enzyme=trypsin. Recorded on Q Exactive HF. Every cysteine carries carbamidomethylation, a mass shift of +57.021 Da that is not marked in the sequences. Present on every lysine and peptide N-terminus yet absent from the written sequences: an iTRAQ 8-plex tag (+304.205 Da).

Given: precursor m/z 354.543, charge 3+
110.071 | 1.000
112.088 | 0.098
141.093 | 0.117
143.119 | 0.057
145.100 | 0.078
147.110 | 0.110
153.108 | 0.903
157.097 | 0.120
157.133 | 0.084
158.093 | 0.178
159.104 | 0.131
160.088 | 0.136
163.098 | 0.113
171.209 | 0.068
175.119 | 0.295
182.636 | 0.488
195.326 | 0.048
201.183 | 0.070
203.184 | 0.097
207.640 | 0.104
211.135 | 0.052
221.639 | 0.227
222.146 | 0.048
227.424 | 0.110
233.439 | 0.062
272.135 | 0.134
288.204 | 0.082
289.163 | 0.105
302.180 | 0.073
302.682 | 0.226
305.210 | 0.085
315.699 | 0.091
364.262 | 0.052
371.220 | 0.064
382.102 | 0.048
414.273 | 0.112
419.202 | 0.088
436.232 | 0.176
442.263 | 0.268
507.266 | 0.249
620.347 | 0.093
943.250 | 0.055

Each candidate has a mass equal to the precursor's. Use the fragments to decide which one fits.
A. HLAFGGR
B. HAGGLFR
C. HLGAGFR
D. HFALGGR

The answer is A.

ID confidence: 98%
Peak identities: 175.119 -> y1 +R | 289.163 -> y3 +GG | 436.232 -> y4 +F | 507.266 -> y5 +A | 620.347 -> y6 +L | 442.263 -> b1 +H | 221.639 -> b1(2+) | 158.093 -> y1-17 | 272.135 -> y3-17 | 419.202 -> y4-17 | 414.273 -> a1 | 110.071 -> immonium H | 112.088 -> immonium R-17